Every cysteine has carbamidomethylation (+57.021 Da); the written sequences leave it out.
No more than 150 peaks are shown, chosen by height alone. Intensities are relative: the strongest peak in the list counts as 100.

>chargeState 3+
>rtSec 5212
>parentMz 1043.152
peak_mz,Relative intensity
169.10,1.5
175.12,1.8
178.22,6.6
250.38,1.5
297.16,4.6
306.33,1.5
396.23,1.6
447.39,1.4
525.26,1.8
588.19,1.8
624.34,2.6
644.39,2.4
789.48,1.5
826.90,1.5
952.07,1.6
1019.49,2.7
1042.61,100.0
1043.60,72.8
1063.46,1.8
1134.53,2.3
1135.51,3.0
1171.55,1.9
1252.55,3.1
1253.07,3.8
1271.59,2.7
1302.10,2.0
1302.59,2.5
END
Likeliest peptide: LDPAQVYASGPNAWDTAVHDASEEYKHR (0.90)
Modified residues: none | Cleavages seen: 5 of 27 | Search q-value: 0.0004 | Precursor neutral mass: 3126.434 Da | Residues whose order the peaks leave open: L1-Q5, Y7-A8, S9-D20, A21-H27
Matched peaks: 169.10 (int(PA)) | 175.12 (y1) | 297.16 (int(PAQ)) | 396.23 (int(PAQV)) | 525.26 (b5) | 624.34 (b6) | 1019.49 (y8) | 1135.51 (y20++) | 1252.55 (y22++) | 1302.10 (y23++)

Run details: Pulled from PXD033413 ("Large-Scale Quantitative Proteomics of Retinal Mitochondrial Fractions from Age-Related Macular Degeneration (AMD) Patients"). Species: Homo sapiens. Experimental condition: material: retinal pigment epithelium, organelle-enriched fraction; clinical group: no AMD (Minnesota Grading System stage 1). Protease used: trypsin. Instrument used: Orbitrap Fusion Lumos.